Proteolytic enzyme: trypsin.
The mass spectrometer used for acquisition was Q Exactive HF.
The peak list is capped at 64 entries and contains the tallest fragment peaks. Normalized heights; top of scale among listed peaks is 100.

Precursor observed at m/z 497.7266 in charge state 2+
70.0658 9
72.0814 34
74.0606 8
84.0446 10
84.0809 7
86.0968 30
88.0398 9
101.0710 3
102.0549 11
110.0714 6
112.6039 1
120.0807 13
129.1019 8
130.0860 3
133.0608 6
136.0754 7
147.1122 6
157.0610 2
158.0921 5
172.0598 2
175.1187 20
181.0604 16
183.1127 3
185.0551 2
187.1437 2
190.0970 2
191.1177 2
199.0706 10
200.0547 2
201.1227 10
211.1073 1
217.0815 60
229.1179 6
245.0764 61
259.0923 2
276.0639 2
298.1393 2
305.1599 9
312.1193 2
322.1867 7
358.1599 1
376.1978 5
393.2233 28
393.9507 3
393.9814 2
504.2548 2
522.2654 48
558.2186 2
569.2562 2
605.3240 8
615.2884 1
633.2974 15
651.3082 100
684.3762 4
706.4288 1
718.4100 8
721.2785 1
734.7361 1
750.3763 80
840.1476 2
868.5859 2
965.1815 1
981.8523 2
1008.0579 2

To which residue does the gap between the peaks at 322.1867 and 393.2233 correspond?
The step is 71.0366; alanine (A) has residue mass 71.0371 and matches it.

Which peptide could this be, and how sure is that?
DEVEEAFR
Probability correct: 0.99

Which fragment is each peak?
72.0814 → immonium V
84.0446 → immonium E-H2O
88.0398 → a1
102.0549 → immonium E
120.0807 → immonium F
158.0921 → y1-NH3
175.1187 → y1
201.1227 → internal EV-CO
211.1073 → internal EV-H2O
217.0815 → a2
229.1179 → internal EV
245.0764 → b2
259.0923 → internal EE
305.1599 → y2-NH3
322.1867 → y2
358.1599 → internal EVE
376.1978 → y3-NH3
393.2233 → y3
504.2548 → y4-H2O
522.2654 → y4
633.2974 → y5-H2O
651.3082 → y5
750.3763 → y6